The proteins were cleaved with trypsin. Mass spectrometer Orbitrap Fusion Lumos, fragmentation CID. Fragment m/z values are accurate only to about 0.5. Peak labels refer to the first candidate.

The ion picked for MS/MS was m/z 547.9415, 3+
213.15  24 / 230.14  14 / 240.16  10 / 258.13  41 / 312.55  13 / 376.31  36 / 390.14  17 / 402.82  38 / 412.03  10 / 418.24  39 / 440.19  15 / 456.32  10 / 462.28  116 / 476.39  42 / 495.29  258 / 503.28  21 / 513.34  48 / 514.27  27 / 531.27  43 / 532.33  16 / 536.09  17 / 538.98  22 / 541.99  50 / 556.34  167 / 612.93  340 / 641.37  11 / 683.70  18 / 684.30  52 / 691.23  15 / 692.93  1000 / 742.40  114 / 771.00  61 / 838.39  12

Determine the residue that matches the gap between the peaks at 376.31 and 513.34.
That is a gap of 137.03, so it matches histidine (H) (residue mass 137.06).

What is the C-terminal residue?
The residue is lysine (K).

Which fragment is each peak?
{"376.31": "y1", "513.34": "y2", "402.82": "y4^2", "476.39": "y5^2", "612.93": "y7^2", "692.93": "y8^2", "462.28": "y8^3", "742.40": "y9^2", "771.00": "y10^2", "258.13": "b3", "418.24": "b4", "531.27": "b5", "838.39": "b7", "495.29": "y2-H2O or y9^3", "556.34": "y6^2 or b9-H2O^2", "541.99": "precursor-H2O^3", "532.33": "b5 iso1"}

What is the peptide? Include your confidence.
TGVC(cam)IC(cam)FYQHK(tmt) 99%

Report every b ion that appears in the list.
b3, b4, b5 and b7.

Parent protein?
Nucleolar RNA helicase 2 (DDX21, Q9NR30), residues 534 to 544.

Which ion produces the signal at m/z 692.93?
The peak at m/z 692.93 is y8^2: the last 8 residues (CICFYQHK), charge 2+.

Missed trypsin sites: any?
Count: 0.